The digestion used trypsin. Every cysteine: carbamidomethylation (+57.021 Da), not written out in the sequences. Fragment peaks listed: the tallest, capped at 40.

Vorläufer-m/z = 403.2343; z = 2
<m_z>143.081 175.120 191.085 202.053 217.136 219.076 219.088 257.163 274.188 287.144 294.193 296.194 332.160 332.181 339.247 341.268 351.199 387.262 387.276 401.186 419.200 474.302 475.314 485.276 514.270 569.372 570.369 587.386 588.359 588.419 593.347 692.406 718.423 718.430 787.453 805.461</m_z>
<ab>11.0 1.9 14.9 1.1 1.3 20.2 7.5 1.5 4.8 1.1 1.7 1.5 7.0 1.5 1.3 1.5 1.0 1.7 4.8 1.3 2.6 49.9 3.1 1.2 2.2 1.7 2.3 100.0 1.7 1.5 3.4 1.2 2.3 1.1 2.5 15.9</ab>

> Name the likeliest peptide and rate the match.
SMLSIVR
Match probability: 99%

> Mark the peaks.
175.120 = y1 | 191.085 = a2 | 219.076 = b2 | 257.163 = y2-17 | 274.188 = y2 | 294.193 = y5^2 | 332.160 = b3 | 351.199 = y6-17^2 | 387.276 = y3 | 401.186 = b4-18 | 419.200 = b4 | 474.302 = y4 | 514.270 = b5-18 | 569.372 = y5-18 | 570.369 = y5-17 | 587.386 = y5 | 718.430 = y6 | 805.461 = parent

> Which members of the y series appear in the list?
y1, y2, y3, y4, y5 and y6.

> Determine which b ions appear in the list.
b2, b3 and b4.